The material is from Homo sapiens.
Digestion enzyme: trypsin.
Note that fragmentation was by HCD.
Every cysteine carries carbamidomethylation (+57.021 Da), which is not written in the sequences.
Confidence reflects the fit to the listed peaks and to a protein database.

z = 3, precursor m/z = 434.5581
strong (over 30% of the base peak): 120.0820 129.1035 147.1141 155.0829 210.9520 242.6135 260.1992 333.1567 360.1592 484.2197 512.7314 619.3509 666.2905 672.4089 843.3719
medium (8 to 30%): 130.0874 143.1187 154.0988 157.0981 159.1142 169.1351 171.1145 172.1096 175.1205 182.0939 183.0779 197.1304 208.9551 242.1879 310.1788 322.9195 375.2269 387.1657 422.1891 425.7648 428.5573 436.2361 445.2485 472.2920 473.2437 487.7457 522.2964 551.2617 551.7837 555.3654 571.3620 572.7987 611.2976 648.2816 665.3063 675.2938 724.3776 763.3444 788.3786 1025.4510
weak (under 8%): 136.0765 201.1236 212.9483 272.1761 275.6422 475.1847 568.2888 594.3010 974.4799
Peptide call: QAPRDDPFDIK (0.99)
Theoretical neutral mass: 1300.6412 Da; Share of listed intensity explained: 60%; Backbone bonds with an ion: 7 of 10; Protein: Nonsense-mediated mRNA decay factor SMG8 (SMG8, Q8ND04); Protein's organism: Homo sapiens; Measured neutral mass: 1300.652 Da; Order not shown by the fragments: Q1-A2, P3-D5
Labelled peaks:
mz,ion
260.1992,y2
666.2905,b6-NH3
129.1035,y1-H2O
147.1141,y1
484.2197,int. PRDD
333.1567,b6-H2O++
360.1592,int. DPF
512.7314,b9-H2O++
619.3509,y5
120.0820,imm F
130.0874,y1-NH3
551.7837,y9++
522.2964,y4
428.5573,prec-H2O+++
551.2617,b5-NH3
763.3444,b7-NH3
375.2269,y3
665.3063,b6-H2O
183.0779,b2-NH3
182.0939,b2-H2O
242.1879,y2-H2O
310.1788,y5++
172.1096,a2
387.1657,int. RDD
473.2437,int. PFDI
436.2361,b4-NH3
475.1847,int. DDPF
568.2888,b5
275.6422,b5-H2O++